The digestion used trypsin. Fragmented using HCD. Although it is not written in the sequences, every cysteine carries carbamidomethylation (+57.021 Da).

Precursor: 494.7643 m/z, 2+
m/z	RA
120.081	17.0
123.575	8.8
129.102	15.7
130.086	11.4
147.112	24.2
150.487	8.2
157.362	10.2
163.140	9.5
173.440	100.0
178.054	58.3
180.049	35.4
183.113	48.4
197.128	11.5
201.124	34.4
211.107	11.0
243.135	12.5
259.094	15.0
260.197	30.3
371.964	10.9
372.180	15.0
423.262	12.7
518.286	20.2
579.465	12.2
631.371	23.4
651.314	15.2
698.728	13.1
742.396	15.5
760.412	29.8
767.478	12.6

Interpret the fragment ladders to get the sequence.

Since the precursor at m/z 494.7643 has charge 2+, its neutral mass is 987.514 Da.

y ions, from the C-terminus, starting at water plus a proton (19.018):
y1 147.112: +128.094 = K
y2 260.197: +113.085 = L/I
y4 518.286: +258.089 = a gap consistent with E + E
y5 631.371: +113.085 = L/I
y6 760.412: +129.041 = E
Between the last y ion and the whole peptide (MH+): 228.11 = a gap consistent with D + L/I, or E + V, or M + P

Together the steps give {228.11}EL{258.089}LK, with each open stretch written as its mass. Any L could be I.

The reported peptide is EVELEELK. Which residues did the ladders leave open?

228.11 Da is EV, whose residues add up to 228.111.
258.089 Da is EE, whose residues add up to 258.085.
Calculated mass 987.512 Da; observed 987.514 Da.

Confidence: 99%
What each peak is:
| m/z | ion |
|---|---|
| 147.112 | y1 |
| 260.197 | y2 |
| 518.286 | y4 |
| 631.371 | y5 |
| 760.412 | y6 |
| 129.102 | y1-18 |
| 130.086 | y1-17 |
| 742.396 | y6-18 |
| 211.107 | b2-18 |
| 201.124 | a2 |
| 372.180 | internal ELE |